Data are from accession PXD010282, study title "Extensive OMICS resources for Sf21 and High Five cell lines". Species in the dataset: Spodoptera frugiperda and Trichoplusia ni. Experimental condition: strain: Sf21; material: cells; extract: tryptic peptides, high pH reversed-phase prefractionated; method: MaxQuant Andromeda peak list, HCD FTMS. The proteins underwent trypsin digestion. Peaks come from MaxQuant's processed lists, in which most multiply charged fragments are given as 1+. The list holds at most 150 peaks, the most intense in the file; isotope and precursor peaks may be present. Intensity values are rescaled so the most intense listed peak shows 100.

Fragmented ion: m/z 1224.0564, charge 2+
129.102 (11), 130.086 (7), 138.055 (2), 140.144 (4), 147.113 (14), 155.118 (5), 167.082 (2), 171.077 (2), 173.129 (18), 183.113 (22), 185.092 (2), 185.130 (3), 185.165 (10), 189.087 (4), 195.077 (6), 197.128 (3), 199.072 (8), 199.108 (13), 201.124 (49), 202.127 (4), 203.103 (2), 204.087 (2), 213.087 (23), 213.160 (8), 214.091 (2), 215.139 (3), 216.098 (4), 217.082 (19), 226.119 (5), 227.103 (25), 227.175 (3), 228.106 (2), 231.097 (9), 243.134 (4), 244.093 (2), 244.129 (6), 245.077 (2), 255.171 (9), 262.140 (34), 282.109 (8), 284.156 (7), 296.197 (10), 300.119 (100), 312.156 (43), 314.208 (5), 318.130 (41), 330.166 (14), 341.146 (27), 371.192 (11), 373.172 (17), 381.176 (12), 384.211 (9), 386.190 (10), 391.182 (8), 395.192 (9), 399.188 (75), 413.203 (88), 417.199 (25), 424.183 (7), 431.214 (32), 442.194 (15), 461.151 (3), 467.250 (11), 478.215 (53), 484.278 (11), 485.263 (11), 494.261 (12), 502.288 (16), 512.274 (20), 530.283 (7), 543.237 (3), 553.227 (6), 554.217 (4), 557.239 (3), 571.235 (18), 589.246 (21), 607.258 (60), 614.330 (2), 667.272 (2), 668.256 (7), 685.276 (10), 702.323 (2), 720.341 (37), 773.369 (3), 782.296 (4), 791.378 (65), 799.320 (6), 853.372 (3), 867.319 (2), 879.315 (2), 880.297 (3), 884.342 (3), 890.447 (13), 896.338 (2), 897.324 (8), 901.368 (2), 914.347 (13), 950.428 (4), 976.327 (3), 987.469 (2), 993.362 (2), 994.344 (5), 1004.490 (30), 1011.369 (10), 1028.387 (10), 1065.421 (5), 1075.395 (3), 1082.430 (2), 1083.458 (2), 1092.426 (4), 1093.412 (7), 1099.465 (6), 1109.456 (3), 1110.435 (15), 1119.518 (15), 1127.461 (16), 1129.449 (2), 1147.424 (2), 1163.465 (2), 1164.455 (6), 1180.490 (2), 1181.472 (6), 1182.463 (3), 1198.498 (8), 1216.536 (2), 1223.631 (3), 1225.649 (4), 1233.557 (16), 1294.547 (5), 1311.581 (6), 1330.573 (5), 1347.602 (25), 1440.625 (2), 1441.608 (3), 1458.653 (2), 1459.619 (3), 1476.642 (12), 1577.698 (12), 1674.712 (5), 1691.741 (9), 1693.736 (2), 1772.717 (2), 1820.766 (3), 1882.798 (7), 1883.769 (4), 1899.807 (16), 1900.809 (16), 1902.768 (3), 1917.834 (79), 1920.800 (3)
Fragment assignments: 129.10 -> y1-18, 130.09 -> y1-17, 147.11 -> y1, 173.13 -> a2, 183.11 -> b2-18, 185.13 -> internal AI, 189.09 -> internal SE-28, 197.13 -> internal VP, 199.07 -> internal SE-18, 199.11 -> internal PE-28, 201.12 -> b2, 202.13 -> b2 iso1, 203.10 -> internal ET-28, 213.09 -> internal ET-18, 214.09 -> internal ET-18 iso1, 215.14 -> internal IE-28, 216.10 -> internal NT, 217.08 -> internal SE, 227.10 -> internal PE, 228.11 -> internal PE iso1, 231.10 -> internal ET, 243.13 -> internal IE, 244.09 -> internal EN, 244.13 -> y2-18, 245.08 -> internal ED, 262.14 -> y2, 300.12 -> internal SET-18, 312.16 -> b3-18, 318.13 -> internal SET, 330.17 -> b3, 341.15 -> internal PEN, 373.17 -> y3-18, 391.18 -> y3, 413.20 -> b4-18, 417.20 -> internal SETV, 431.21 -> b4, 442.19 -> internal PENT, 461.15 -> internal ESED, 478.22 -> y4, 502.29 -> a5, 512.27 -> b5-18, 530.28 -> b5, 571.24 -> internal PENTE, 589.25 -> y5-18, 607.26 -> y5, 685.28 -> internal PENTEN, 720.34 -> y6, 773.37 -> y7-18, 791.38 -> y7, 890.45 -> y8, 987.47 -> y9-17, 1004.49 -> y9, 1119.52 -> y10, 1216.54 -> y11-17, 1233.56 -> y11, 1311.58 -> b12-17, 1330.57 -> y12-17, 1347.60 -> y12, 1459.62 -> y13-17, 1476.64 -> y13, 1577.70 -> y14, 1674.71 -> y15-17, 1691.74 -> y15, 1820.77 -> y16, 1899.81 -> y17-18, 1900.81 -> y17-18 iso1, 1917.83 -> y17
Potential peptides: {"ISETVPENTENNDNVAIESEDK": 0.99}
Modified residues: none
Precursor mass error: -0.0 ppm
Explained intensity: 71%
Bond coverage: 20 of 21
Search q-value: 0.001
Order not fixed by the main ion series: I1-S2